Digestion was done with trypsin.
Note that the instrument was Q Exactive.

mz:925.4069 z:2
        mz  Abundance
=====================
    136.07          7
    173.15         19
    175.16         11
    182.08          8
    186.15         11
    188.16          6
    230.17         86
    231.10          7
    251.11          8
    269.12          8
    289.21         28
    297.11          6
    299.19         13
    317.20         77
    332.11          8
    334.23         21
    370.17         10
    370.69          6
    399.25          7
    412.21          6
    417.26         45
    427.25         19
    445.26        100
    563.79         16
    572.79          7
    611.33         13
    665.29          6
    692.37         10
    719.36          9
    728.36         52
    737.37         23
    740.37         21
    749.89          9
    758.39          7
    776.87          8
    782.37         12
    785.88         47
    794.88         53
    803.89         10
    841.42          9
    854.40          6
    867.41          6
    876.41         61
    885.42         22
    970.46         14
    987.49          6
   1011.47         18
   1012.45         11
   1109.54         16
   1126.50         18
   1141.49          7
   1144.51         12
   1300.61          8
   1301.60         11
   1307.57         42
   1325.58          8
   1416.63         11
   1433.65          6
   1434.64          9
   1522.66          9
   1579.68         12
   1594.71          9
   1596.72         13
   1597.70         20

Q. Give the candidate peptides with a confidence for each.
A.
1) [+229.1629]-SQPS[+79.9663]ETERLTDDY - 0.98

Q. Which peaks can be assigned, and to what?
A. 445.26 = b2, 230.17 = tag ion, 317.20 = b1, 876.41 = p-H3PO4++, 728.36 = b11-H3PO4++, 785.88 = b12-H3PO4++, 417.26 = a2, 1307.57 = y11-H3PO4, 289.21 = a1, 740.37 = b5-H3PO4, 427.25 = b2-H2O, 563.79 = b8-H3PO4++, 970.46 = b7-H3PO4, 611.33 = b4-H3PO4, 782.37 = y6, 1012.45 = y8, 841.42 = b6-H3PO4, 332.11 = int(TDD), 182.08 = y1, 136.07 = immonium Y, 231.10 = int(ET), 1141.49 = y9, 297.11 = y2

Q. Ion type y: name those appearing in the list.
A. y1, y2, y6, y8 and y9.

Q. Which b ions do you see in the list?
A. b1 and b2.

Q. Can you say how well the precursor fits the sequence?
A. Compared with the calculated m/z (925.4064), the error amounts to +0.6 ppm.